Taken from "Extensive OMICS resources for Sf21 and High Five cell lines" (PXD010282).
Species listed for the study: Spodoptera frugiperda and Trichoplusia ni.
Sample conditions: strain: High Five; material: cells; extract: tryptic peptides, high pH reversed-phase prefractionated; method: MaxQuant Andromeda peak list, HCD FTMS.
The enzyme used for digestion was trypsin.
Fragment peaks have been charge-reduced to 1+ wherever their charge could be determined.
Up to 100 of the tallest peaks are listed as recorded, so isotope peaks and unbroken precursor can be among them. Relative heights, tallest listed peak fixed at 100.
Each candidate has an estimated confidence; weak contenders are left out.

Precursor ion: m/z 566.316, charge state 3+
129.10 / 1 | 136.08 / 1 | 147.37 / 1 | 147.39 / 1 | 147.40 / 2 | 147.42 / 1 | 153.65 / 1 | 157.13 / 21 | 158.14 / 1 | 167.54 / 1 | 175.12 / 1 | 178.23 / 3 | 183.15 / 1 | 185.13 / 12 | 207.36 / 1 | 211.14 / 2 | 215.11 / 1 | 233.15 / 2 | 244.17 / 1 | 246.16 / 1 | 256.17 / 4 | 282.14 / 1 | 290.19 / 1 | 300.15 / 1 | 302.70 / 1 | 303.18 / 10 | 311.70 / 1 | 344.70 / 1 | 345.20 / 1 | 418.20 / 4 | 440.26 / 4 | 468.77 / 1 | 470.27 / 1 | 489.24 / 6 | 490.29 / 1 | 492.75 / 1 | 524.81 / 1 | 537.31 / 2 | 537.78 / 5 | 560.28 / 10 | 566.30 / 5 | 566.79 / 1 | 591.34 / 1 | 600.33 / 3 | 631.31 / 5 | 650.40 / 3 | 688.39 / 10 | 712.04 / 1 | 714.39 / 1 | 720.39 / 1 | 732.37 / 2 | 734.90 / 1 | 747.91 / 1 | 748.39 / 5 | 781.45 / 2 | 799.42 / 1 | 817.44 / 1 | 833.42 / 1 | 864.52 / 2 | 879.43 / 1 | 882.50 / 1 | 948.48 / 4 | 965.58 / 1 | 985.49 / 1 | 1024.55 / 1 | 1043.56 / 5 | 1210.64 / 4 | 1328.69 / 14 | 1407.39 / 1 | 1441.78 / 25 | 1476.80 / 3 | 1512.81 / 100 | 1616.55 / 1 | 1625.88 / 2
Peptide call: ALALERPLTTAAADAGR [secure, 99%]
Modifications: none
Chemical formula: C72H125N23O24
Explained intensity: 77%
Backbone bonds with an ion: 14 of 16
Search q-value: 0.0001
Protein match: LOW QUALITY PROTEIN: nuclear pore complex protein Nup205 (LOC113493667, A0A7E5VGK5)
Taxon: Trichoplusia ni
Neutral mass: 1695.926 Da
Fragment assignments:
m/z 1512.81: y15
m/z 1441.78: y14
m/z 157.13: a2
m/z 1328.69: y13
m/z 185.13: b2
m/z 303.18: y3
m/z 560.28: y6
m/z 489.24: y5
m/z 1043.56: y11
m/z 748.39: y15-NH3++
m/z 631.31: y7
m/z 256.17: b3
m/z 418.20: y4
m/z 600.33: y12++
m/z 1625.88: y16
m/z 864.52: b8
m/z 732.37: y8
m/z 211.14: internal-PL
m/z 833.42: y9
m/z 965.58: b9
m/z 175.12: y1
m/z 158.14: a2 iso1
m/z 183.15: internal-PL-CO
m/z 470.27: internal-ALER
m/z 524.81: b10-H2O++
m/z 747.91: y15-H2O++
m/z 215.11: y2-NH3